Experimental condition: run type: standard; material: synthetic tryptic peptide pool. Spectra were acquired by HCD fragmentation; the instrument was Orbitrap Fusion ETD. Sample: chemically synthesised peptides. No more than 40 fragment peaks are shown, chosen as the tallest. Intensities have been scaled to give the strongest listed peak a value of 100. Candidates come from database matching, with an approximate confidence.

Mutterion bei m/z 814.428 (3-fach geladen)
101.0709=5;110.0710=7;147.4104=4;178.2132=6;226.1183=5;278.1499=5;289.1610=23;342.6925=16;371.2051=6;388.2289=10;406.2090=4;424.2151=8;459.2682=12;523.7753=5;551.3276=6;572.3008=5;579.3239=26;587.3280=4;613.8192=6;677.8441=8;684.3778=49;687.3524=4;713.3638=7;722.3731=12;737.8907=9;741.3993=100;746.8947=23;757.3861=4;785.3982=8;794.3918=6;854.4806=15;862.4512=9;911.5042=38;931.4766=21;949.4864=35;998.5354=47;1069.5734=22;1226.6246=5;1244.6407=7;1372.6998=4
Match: GASLLHPWSPPTQASGLGPQAVGGR 0.99
Molecular formula: C108H169N33O32
Share of listed intensity explained: 95%
Bonds covered: 16 of 24
Labelled peaks:
a2	101.0709
immonium H	110.0710
int. PQ	226.1183
y3	289.1610
y7^2	342.6925
y8^2	371.2051
y4	388.2289
int. PPTQ	424.2151
y5	459.2682
b10^2	523.7753
a6	551.3276
b11^2	572.3008
b6	579.3239
y6	587.3280
b12-H2O^2	613.8192
b13-H2O^2	677.8441
y7	684.3778
b14-H2O^2	713.3638
b14^2	722.3731
y16-H2O^2	737.8907
y8	741.3993
y16^2	746.8947
b16-H2O^2	785.3982
b16^2	794.3918
y9	854.4806
b8	862.4512
y10	911.5042
b9-H2O	931.4766
b9	949.4864
y11	998.5354
y12	1069.5734
b12-H2O	1226.6246
b12	1244.6407
b13	1372.6998